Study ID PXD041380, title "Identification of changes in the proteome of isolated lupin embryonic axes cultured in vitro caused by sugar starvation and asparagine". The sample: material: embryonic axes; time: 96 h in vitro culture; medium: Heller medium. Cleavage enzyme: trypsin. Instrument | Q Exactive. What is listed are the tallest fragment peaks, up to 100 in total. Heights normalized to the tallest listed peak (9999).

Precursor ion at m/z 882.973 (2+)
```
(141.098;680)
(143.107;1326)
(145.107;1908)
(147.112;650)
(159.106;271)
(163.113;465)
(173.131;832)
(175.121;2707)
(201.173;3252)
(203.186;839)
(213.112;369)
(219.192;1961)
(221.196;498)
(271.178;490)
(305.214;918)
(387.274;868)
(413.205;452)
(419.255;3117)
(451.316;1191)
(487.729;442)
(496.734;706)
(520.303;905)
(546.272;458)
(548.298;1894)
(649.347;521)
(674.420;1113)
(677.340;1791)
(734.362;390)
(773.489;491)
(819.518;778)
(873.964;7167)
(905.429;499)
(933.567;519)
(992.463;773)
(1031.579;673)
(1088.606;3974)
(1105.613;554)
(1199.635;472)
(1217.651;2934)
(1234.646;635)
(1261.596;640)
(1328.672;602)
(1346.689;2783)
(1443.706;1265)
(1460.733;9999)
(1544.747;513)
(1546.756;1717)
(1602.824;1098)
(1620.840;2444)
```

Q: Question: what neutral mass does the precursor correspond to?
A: Neutral mass = 2 × (m/z − 1.00728) = 1763.931 Da.

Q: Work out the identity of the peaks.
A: 175.121 (y1) | 271.178 (y2-NH3) | 305.214 (tag ion) | 387.274 (y3) | 419.255 (b1) | 520.303 (a2) | 548.298 (b2) | 649.347 (a3) | 674.420 (y6) | 677.340 (b3) | 734.362 (b4) | 773.489 (y7) | 873.964 (precursor-H2O²⁺) | 905.429 (b6) | 992.463 (b7) | 1031.579 (y10) | 1088.606 (y11) | 1199.635 (y12-H2O) | 1217.651 (y12) | 1261.596 (b10-H2O) | 1328.672 (y13-H2O) | 1346.689 (y13) | 1460.733 (b12-NH3)

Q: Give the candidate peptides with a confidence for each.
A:
#1 (itraq8)-NEEGGNSVSTVVLR 0.99

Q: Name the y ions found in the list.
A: y1, y3, y6, y7, y10, y11, y12 and y13.